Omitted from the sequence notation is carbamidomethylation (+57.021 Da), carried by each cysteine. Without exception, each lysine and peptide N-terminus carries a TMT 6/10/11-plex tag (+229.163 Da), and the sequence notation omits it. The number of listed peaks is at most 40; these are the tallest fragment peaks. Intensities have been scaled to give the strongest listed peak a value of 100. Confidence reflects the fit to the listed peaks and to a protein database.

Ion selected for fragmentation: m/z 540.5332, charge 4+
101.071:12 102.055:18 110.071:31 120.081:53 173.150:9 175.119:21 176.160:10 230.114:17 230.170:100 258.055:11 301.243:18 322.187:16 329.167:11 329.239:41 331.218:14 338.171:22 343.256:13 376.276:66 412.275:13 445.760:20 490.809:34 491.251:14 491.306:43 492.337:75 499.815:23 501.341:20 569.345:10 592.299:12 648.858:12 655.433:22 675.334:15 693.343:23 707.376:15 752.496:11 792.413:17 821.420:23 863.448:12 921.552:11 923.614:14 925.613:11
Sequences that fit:
  TCTTVAFTQVNSEDK, very strong
Modified residues: only the fixed ones
Matched intensity: 47%
Cleavages seen: 10 of 14
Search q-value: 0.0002
Precursor neutral mass: 2158.104 Da
Fragment ions:
101.071 12 immonium Q
102.055 18 immonium E
110.071 31 unknown
120.081 53 immonium F
173.150 9 unknown
175.119 21 unknown
176.160 10 unknown
230.114 17 unknown
230.170 100 intact tag
258.055 11 unknown
301.243 18 unknown
322.187 16 unknown
329.167 11 unknown
329.239 41 unknown
331.218 14 b1
338.171 22 unknown
343.256 13 unknown
376.276 66 y1
412.275 13 unknown
445.760 20 unknown
490.809 34 unknown
491.251 14 b2
491.306 43 y2
492.337 75 unknown
499.815 23 unknown
501.341 20 unknown
569.345 10 unknown
592.299 12 b3
648.858 12 unknown
655.433 22 unknown
675.334 15 b4-H2O
693.343 23 b4
707.376 15 y4
752.496 11 unknown
792.413 17 b5
821.420 23 y5
863.448 12 b6
921.552 11 unknown
923.614 14 unknown
925.613 11 unknown

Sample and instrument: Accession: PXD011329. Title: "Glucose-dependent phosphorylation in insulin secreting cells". The sample comes from Rattus norvegicus. Experimental condition: strain: INS-1E; material: cell lysate; medium: Krebs-Ringer bicarbonate HEPES buffer; extract: TiO2 phosphopeptide-enriched; multiplexed conditions: high glucose 16.7 mM and low glucose 2.5 mM at 5, 30 and 60 min. Proteins were cut into peptides with trypsin. Note that the instrument was LTQ Orbitrap Elite.